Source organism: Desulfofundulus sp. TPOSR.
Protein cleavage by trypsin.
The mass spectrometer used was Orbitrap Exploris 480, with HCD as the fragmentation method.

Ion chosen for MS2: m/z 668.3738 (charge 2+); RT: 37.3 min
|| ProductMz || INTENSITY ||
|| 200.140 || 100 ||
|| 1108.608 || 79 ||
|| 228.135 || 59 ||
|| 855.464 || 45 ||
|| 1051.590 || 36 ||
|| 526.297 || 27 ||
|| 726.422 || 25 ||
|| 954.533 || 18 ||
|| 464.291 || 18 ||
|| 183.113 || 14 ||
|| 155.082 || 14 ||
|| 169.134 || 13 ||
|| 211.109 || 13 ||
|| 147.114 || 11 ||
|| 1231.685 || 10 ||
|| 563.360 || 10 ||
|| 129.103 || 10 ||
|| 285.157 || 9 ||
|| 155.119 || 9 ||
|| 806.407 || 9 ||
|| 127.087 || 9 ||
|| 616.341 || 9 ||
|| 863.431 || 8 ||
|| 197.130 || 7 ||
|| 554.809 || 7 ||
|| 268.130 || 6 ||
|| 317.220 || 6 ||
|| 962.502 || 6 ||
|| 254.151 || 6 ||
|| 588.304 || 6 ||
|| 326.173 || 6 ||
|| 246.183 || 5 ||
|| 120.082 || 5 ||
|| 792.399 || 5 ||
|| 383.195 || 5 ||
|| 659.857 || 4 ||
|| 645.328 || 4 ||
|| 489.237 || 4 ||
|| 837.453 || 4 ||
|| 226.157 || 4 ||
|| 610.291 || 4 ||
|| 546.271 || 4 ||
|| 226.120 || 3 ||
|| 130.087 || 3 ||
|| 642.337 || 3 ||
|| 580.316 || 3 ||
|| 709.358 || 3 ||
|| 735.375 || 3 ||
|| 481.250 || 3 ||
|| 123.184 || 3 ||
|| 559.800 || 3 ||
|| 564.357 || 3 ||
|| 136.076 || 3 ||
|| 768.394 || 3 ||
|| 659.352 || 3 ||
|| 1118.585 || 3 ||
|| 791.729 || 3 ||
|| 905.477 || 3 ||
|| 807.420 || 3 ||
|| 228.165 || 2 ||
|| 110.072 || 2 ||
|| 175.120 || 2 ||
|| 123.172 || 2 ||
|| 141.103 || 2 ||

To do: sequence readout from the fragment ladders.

Precursor (2+) at m/z 668.3738: neutral mass 1334.733 Da.

y ladder as read from the C-terminus, with water plus a proton (19.018) as the base:
y1 147.114: +128.096 = K
y2 246.183: +99.069 = V
y3 317.220: +71.037 = A
y4 464.291: +147.071 = F
y5 563.360: +99.069 = V
y6 726.422: +163.062 = Y
y7 855.464: +129.042 = E
y8 954.533: +99.069 = V
y9 1051.590: +97.057 = P
y10 1108.608: +57.018 = G
Last y ion to MH+: 227.13 = a gap that may be A + R, or L/I + N, or Q + V (this step gives no order)

b series | from N-terminus | start H+ (1.007):
b2 228.135: +227.128 = a gap that may be A + R, or L/I + N, or Q + V (this step gives no order)
b3 285.157: +57.022 = G

Together the steps give <gap 227.128>GPVEYVFAVK, with each open stretch written as its mass.

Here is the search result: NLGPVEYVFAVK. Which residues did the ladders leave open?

NL accounts for the 227.128 gap (calc. 227.127).
The peptide's calculated mass is 1334.723 Da.

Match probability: 0.99
Fragment annotation:
120.082 → imm(F)
127.087 → int(GP-28)
129.103 → y1-18
130.087 → y1-17
136.076 → imm(Y)
147.114 → y1
155.082 → int(GP)
169.134 → int(PV-28)
197.130 → int(PV)
200.140 → a2
211.109 → b2-17
228.135 → b2
246.183 → y2
254.151 → int(GPV)
268.130 → b3-17
285.157 → b3
317.220 → y3
326.173 → int(PVE)
383.195 → int(GPVE)
464.291 → y4
481.250 → int(YVFA)
489.237 → int(PVEY)
526.297 → y9^2
554.809 → y10^2
563.360 → y5
588.304 → int(PVEYV)
659.857 → precursor-17^2
726.422 → y6
735.375 → int(PVEYVF)
837.453 → y7-18
855.464 → y7
954.533 → y8
1051.590 → y9
1108.608 → y10